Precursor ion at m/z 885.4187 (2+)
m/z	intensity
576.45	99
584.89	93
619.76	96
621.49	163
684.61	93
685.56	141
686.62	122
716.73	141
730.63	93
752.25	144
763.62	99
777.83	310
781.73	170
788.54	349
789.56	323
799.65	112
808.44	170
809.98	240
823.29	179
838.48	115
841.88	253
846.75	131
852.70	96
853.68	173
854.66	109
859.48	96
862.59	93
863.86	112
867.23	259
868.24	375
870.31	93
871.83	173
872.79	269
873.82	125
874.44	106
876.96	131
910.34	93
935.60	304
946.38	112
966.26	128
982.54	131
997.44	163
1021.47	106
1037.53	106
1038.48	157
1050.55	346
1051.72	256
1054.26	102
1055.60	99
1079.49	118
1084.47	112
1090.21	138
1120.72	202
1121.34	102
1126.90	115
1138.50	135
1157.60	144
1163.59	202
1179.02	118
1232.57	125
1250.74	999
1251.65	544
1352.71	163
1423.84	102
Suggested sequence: SEFGVSLDM[+15.9949]PDGTALSK (confident)
Modifications: oxidation on M9
Molecular formula: C75H120N18O29S
Calculated mass: 1768.8189 Da
Precursor mass error: +2.2 ppm
Bonds covered: 10 of 16
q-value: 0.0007
Precursor neutral mass: 1768.823 Da
Residues whose order the peaks leave open: S1-E2, F3-V5, G12-T13, L15-K17
Peaks accounted for: y6 at 576.45, y15(2+) at 777.83, y8 at 788.54, y9 at 935.60, b9 at 982.54, y10 at 1050.55, y10 isotope at 1051.72, b10 at 1079.49, y11 at 1163.59, y12 at 1250.74, b13 at 1352.71, b14 at 1423.84

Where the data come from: Species listed for the study: Bathymodiolus thermophilus and Bathymodiolus azoricus. Conditions of this sample: material: gill tissue. Digestion protease: trypsin. The fragment scans are low resolution (about ±0.5 m/z).